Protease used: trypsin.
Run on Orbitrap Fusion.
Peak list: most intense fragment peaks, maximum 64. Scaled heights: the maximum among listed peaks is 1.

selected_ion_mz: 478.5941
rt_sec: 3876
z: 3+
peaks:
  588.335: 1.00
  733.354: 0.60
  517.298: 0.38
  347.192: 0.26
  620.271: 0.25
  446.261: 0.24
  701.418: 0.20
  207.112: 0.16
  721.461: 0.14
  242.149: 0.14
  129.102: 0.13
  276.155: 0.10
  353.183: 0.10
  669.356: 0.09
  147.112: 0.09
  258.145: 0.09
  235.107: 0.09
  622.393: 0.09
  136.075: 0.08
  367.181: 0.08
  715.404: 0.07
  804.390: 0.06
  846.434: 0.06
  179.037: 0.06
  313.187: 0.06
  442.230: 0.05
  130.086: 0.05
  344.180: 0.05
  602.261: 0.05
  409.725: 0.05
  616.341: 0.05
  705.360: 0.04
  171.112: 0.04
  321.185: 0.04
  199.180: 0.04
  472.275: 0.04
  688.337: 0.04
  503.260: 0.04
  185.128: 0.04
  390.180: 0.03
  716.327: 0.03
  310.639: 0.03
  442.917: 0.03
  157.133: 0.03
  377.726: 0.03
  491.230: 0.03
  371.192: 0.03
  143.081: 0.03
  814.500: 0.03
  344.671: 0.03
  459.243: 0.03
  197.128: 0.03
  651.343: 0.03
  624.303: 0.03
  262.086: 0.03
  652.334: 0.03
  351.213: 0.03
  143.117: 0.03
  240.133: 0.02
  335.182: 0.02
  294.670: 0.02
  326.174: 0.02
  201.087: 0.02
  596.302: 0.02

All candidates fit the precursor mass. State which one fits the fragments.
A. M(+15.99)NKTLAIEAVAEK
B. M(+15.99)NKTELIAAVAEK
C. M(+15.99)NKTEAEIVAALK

Result: B, M(+15.99)NKTELIAAVAEK. The b and y ions that match come to 10 for A, 20 for B and 8 for C.

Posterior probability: 99%
Fragment assignments: 588.335 (y(6)+), 733.354 (b(6)+), 517.298 (y(5)+), 347.192 (y(3)+), 620.271 (b(5)+), 446.261 (y(4)+), 701.418 (y(7)+), 242.149 (internal AAV), 129.102 (y(1)-H2O+), 276.155 (y(2)+), 669.356 (b(6)-CH4SO+), 147.112 (y(1)+), 258.145 (y(2)-H2O+), 367.181 (b(6)++), 846.434 (b(7)+), 313.187 (internal AAVA), 130.086 (y(1)-NH3+), 344.180 (internal TEL), 602.261 (b(5)-H2O+), 705.360 (a(6)+), 171.112 (internal AV), 472.275 (y(9)++), 185.128 (internal IA), 390.180 (b(3)+), 716.327 (b(6)-NH3+), 310.639 (b(5)++), 157.133 (internal IA-CO), 491.230 (b(4)+), 371.192 (internal AVAE), 143.081 (internal AA), 814.500 (y(8)+), 459.243 (b(8)++), 262.086 (b(2)+), 351.213 (y(7)++), 143.117 (internal AV-CO), 294.670 (y(6)++), 201.087 (internal AE)